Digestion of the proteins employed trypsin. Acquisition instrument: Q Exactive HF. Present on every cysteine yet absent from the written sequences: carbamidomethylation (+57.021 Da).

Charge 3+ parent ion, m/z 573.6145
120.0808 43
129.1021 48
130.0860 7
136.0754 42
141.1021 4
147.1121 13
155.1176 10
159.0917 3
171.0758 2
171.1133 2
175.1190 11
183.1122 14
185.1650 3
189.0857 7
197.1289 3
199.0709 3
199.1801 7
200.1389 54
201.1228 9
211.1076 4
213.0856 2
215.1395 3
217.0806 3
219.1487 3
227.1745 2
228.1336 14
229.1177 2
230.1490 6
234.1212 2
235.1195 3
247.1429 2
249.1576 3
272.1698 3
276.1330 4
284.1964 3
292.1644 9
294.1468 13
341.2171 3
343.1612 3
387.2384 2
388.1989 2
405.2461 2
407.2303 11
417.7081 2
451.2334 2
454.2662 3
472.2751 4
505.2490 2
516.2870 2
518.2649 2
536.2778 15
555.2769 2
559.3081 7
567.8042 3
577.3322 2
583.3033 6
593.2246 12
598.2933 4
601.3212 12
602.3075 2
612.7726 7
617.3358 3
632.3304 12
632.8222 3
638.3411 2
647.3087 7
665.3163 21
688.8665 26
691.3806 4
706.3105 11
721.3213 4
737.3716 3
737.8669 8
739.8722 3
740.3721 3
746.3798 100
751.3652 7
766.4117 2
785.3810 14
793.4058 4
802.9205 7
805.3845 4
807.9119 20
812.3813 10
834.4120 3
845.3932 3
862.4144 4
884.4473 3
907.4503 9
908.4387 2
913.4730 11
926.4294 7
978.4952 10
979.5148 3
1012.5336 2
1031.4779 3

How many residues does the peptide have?
Residues: 14.

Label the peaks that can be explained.
120.0808 is immonium F; 129.1021 is y1-H2O; 130.0860 is y1-NH3; 136.0754 is immonium Y; 147.1121 is y1; 230.1490 is y2-CH4SO; 292.1644 is b2; 294.1468 is y2; 387.2384 is b3-H2O; 388.1989 is b7-H2O++; 405.2461 is b3; 407.2303 is y3; 472.2751 is y4-CH4SO; 518.2649 is y4-H2O; 536.2778 is y4; 577.3322 is b5; 601.3212 is y5-CH4SO; 647.3087 is y5-H2O; 665.3163 is y5; 793.4058 is b7; 812.3813 is y6; 907.4503 is b8; 926.4294 is y7

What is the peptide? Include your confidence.
YKLATSENFEELM(ox)K [firm, 99%]
Likely interfering peptide: NLDIERPTYTNLNR (3+, m/z 573.63): 175.1190 is y1; 228.1336 is b2; 343.1612 is b3; 516.2870 is y4; 617.3358 is y5; 978.4952 is y8